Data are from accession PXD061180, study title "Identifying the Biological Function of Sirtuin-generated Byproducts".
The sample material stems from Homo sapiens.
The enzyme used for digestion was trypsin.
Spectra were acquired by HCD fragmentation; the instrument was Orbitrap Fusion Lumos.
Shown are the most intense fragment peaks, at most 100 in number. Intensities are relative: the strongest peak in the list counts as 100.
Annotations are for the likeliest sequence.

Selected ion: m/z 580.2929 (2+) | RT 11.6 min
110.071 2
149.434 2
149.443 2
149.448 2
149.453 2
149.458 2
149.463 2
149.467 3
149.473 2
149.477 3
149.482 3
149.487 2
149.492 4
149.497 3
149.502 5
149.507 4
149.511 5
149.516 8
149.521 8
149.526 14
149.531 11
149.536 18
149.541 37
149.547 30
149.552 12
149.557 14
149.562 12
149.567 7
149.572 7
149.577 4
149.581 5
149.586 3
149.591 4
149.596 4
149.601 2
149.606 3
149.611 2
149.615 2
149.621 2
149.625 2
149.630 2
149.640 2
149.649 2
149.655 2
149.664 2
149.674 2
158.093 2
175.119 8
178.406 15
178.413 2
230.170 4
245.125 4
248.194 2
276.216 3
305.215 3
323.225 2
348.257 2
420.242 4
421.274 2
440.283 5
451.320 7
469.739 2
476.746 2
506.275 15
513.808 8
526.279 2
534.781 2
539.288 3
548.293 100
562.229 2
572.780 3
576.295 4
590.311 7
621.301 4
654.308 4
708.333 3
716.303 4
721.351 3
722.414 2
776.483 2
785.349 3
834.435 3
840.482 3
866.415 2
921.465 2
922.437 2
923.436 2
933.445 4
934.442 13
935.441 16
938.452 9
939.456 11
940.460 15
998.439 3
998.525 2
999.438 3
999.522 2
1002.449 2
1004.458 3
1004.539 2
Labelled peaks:
| m/z | ion |
|---|---|
| 175.12 | y1+ +R |
| 506.28 | y4+ +MLS |
| 621.30 | y5+ +D |
| 708.33 | y6+ +S |
| 654.31 | b3+ +[TMTpro]-M[Oxidation]SD |
| 785.35 | b4+ +M |
| 158.09 | y1-NH3+ |
| 245.13 | y2-NH3+ |
| 590.31 | b3-CH4SO+ |
| 721.35 | b4-CH4SO+ |
| 834.44 | b5-CH4SO+ |
| 921.47 | b6-CH4SO+ |
| 548.29 | parent-CH4SO++ |
| 305.22 | whole tag |
Plausible peptides: {"[TMTpro]-M[Oxidation]SDMLSR": 0.90}
Mods: a TMTpro tag on the N-terminus and oxidation on M1; Chemical formula: C40[13C]7H83N11[15N]2O16S2; Calculated monoisotopic mass: 1158.5698 Da; Mass error: +1.3 ppm; Explained intensity: 27%; Bond coverage: 5 of 6; Measured neutral mass: 1158.571 Da; Order taken from the database: L5-S6